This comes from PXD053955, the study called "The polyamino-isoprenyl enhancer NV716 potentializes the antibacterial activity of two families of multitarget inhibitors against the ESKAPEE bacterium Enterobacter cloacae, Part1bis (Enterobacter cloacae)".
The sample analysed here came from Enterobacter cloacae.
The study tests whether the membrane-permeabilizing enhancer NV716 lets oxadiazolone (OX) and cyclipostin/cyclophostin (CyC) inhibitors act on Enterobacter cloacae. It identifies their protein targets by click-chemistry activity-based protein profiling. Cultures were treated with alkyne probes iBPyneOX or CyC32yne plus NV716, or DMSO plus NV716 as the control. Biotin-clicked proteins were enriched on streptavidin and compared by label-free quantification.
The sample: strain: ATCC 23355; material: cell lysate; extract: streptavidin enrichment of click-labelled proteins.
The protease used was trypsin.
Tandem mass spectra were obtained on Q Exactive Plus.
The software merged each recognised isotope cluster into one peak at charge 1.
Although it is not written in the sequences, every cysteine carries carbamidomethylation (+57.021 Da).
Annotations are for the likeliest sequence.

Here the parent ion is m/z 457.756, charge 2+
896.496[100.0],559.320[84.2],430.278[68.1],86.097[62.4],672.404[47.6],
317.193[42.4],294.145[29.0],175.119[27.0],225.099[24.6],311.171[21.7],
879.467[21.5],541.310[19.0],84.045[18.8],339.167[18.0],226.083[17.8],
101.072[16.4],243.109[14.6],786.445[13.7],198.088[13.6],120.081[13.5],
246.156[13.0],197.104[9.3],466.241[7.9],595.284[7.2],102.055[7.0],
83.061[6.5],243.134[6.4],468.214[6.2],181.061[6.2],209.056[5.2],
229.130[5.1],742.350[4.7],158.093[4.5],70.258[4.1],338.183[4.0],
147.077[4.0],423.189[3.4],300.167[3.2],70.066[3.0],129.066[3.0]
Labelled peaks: 175.119 is y1 +R, 246.156 is y2 +A, 317.193 is y3 +A, 430.278 is y4 +L, 559.320 is y5 +E, 672.404 is y6 +I, 786.445 is y7 +N, 243.109 is b2 +QN, 158.093 is y1-NH3, 229.130 is y2-NH3, 300.167 is y3-NH3, 541.310 is y5-H2O, 225.099 is b2-H2O, 226.083 is b2-NH3, 338.183 is b3-H2O, 339.167 is b3-NH3, 468.214 is b4-NH3, 101.072 is a1, 243.134 is int. IE, 84.045 is Imm-E-H2O, 86.097 is Imm-L/I, 102.055 is Imm-E
Potential peptides:
1. QNIELAAR (99%)
Modified residues: none | Molecular formula: C38H67N13O13 | Calculated monoisotopic mass: 913.4981 Da | Share of listed intensity explained: 67% | Bond coverage: 7 of 7 | Stretches of unproven order: none